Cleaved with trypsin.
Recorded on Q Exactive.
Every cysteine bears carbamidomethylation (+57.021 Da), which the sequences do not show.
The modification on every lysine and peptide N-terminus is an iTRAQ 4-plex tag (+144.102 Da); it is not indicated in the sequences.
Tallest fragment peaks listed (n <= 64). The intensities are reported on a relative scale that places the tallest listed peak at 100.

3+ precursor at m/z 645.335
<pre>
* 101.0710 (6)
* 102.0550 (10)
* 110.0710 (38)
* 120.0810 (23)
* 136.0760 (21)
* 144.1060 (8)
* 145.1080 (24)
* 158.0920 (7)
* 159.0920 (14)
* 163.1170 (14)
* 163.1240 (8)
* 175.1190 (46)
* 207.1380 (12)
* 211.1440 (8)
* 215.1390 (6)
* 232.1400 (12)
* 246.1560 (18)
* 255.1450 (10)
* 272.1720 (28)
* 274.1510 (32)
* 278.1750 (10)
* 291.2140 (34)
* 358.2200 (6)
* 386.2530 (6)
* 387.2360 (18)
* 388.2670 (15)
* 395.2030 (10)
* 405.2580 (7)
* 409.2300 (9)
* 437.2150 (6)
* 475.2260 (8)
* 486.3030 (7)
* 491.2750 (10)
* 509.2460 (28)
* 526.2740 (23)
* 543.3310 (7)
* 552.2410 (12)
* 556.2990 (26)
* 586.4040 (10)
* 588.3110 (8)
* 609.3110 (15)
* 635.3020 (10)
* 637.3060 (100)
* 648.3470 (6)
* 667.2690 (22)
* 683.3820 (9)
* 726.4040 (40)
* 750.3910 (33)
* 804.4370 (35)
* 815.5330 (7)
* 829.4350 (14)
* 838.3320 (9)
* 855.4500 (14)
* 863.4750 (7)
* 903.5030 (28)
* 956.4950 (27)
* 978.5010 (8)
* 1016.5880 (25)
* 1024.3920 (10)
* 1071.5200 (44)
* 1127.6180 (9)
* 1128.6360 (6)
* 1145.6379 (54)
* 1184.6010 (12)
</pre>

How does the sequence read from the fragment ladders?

Precursor m/z 645.335, charge 3+, neutral mass 1932.983 Da.

y series from the C-terminal end, starting value H2O + H+ (19.018):
y1 175.1190: +156.1012 = R
y2 272.1720: +97.0530 = P
y3 409.2300: +137.0580 = H
y4 556.2990: +147.0690 = F
y6 726.4040: +170.1050 = perhaps A + V, or G + L/I (order unknown)
y7 855.4500: +129.0460 = E
y8 956.4950: +101.0450 = T
y9 1071.5200: +115.0250 = D
y10 1184.6010: +113.0810 = L/I
The gap from the last y ion to the whole peptide (MH+) is 749.39, which corresponds to a gap, left open

b ladder (N-terminus first), start = proton (1.007):
b1 232.1400: +231.1327 = S with the terminal +144.10
b2 395.2030: +163.0630 = Y
b3 509.2460: +114.0430 = N
b4 637.3060: +128.0600 = Q
b5 750.3910: +113.0850 = L/I
b6 863.4750: +113.0840 = L/I
b7 978.5010: +115.0260 = D

What the steps support is SYNQLLDTE[gap 170.1050]FHPR; they leave the rest open. L stands for leucine or isoleucine, which have the same mass.

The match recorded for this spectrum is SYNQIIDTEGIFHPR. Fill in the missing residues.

170.1050 = GI (calculated 170.106)
The whole peptide comes to 1932.982 Da, against 1932.983 measured.

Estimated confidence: 0.99
Assignments: 637.3060 b4; 175.1190 y1; 1071.5200 y9; 726.4040 y6; 110.0710 immonium H; 750.3910 b5; 272.1720 y2; 509.2460 b3; 956.4950 y8; 556.2990 y4; 145.1080 cleaved tag; 120.0810 immonium F; 136.0760 immonium Y; 609.3110 a4; 855.4500 y7; 1184.6010 y10; 232.1400 b1; 255.1450 y2-NH3; 102.0550 immonium E; 395.2030 b2; 409.2300 y3; 978.5010 b7; 863.4750 b6; 158.0920 y1-NH3; 101.0710 immonium Q